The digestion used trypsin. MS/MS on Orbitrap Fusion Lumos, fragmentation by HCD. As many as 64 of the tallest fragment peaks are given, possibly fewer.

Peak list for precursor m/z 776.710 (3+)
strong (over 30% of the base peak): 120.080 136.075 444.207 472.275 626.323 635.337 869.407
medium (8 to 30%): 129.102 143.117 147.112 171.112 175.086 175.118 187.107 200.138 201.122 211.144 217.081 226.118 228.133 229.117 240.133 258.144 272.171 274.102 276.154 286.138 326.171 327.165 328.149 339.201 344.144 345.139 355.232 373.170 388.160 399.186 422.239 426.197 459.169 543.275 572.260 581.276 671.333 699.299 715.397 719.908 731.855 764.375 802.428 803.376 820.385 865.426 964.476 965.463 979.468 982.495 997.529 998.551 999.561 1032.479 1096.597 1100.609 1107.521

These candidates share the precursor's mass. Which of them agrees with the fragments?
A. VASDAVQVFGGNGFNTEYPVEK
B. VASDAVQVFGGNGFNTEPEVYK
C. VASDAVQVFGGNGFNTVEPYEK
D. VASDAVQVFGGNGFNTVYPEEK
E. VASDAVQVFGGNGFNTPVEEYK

Candidate A: VASDAVQVFGGNGFNTEYPVEK. Number of matched b and y ions: 13 for A, 11 for B, 11 for C, 11 for D and 10 for E.

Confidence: 99%
Ion assignments:
y1	147.11
y2	276.15
y4	472.28
y5	635.34
y6	764.38
y7	865.43
y8	979.47
b2	171.11
b3	258.14
b4	373.17
b5	444.21
b6	543.28
b7	671.33
y1-H2O	129.10
y15-H2O++	820.39
b3-H2O	240.13
b5-H2O	426.20
a2	143.12
internal VQ-CO	200.14
internal VE-CO	201.12
internal VQ	228.13
internal VE	229.12
internal ASD	274.10
internal DAV	286.14
internal PVE	326.17
internal NTE	345.14
imm(F)	120.08
imm(Y)	136.08